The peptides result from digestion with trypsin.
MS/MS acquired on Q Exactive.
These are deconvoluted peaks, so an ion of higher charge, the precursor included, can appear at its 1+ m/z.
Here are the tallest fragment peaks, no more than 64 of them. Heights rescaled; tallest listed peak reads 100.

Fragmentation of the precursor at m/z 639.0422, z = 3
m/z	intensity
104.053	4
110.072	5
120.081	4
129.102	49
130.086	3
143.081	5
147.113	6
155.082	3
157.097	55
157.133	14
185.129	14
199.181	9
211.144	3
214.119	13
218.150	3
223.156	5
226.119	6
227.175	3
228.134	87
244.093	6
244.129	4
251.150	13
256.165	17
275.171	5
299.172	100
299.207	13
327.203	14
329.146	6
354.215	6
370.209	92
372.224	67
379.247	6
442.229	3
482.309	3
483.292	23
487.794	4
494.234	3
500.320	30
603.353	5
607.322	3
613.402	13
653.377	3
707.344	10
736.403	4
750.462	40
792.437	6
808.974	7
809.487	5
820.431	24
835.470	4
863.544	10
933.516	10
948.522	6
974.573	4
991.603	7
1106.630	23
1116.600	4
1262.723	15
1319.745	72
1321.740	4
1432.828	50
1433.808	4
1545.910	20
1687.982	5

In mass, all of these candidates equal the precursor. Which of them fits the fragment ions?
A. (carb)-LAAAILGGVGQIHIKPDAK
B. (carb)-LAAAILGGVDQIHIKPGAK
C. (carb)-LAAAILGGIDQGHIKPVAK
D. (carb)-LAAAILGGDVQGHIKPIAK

Answer B: (carb)-LAAAILGGVDQIHIKPGAK. b and y ions that find a matching peak: 16 for A, 23 for B, 14 for C and 16 for D.

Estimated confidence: good
Annotated peaks: imm H at 110.072; a_1 at 129.102; y_1-NH3 at 130.086; AA internal at 143.081; y_1 at 147.113; PG internal at 155.082; b_1 at 157.097; AI-CO internal at 157.133; AI internal at 185.129; IL-CO internal at 199.181; AAA internal at 214.119; y_2 at 218.150; IH-CO internal at 223.156; PGA internal at 226.119; IL internal at 227.175; b_2 at 228.134; DQ internal at 244.093; IH internal at 251.150; AAI internal at 256.165; y_3 at 275.171; b_3 at 299.172; AAAI internal at 327.203; GGVD internal at 329.146; y_4-H2O at 354.215; b_4 at 370.209; y_4 at 372.224; HIK internal at 379.247; b_5 at 483.292; y_9-NH3++ at 487.794; DQIH internal at 494.234; y_5 at 500.320; y_11++ at 603.353; y_6 at 613.402; y_7 at 750.462; y_16++ at 808.974; b_9 at 809.487; y_8 at 863.544; y_9-NH3 at 974.573; y_9 at 991.603; y_10 at 1106.630; y_12 at 1262.723; y_13 at 1319.745; y_14 at 1432.828; y_15 at 1545.910; y_17 at 1687.982